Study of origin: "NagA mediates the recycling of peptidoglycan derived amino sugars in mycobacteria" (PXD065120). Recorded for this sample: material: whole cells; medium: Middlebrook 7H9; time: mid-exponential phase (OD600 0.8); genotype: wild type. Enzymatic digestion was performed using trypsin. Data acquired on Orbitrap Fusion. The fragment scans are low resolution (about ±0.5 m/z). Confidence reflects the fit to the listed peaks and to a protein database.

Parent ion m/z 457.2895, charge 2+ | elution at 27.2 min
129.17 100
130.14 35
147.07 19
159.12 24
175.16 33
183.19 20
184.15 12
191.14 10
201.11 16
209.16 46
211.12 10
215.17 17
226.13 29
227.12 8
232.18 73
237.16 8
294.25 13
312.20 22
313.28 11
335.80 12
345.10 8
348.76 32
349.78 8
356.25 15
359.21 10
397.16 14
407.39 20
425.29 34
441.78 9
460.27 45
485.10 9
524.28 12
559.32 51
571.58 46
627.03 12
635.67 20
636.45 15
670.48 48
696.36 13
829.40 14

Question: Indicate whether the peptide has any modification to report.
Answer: No, none.

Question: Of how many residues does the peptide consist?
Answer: The peptide has 8 residues.

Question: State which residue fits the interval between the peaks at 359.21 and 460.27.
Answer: The spacing comes out at 101.06. That corresponds to threonine (T), residue mass 101.05.

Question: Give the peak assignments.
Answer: 147.07 is y1+ +K, 359.21 is y3+ +LV, 460.27 is y4+ +T, 670.48 is y6+ +PI, 335.80 is y6++, 129.17 is y1-H2O+, 226.13 is b2-H2O+

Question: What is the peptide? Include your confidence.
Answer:
#1 DKPITLVK (very strong, 99%)